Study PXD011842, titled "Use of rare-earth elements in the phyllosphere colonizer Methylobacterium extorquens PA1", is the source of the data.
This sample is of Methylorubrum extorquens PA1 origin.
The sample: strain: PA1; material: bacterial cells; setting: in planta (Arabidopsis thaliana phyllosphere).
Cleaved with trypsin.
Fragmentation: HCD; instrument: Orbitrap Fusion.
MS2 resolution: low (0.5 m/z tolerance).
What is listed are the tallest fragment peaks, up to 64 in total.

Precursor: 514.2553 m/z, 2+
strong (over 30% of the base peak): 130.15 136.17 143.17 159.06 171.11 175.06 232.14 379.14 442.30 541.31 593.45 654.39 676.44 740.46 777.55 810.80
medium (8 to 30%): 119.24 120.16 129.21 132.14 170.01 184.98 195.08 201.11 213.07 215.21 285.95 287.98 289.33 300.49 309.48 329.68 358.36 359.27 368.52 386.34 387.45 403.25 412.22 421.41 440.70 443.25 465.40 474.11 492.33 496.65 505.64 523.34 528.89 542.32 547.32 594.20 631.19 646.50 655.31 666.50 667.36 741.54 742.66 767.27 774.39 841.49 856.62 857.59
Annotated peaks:
175.06 → y(1)
232.14 → y(2)
379.14 → y(3)
492.33 → y(4)
593.45 → y(5)
740.46 → y(6)
841.49 → y(7)
421.41 → y(7)++
287.98 → b(2)
120.16 → immonium F
Best hit: WTM(ox)TIFGR
Chance of being right: 99%
PTMs: oxidation on M3; Theoretical neutral mass: 1026.4957 Da; Matched intensity: 20%; Bonds covered: 7 of 7; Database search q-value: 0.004; Order not fixed by the main ion series: none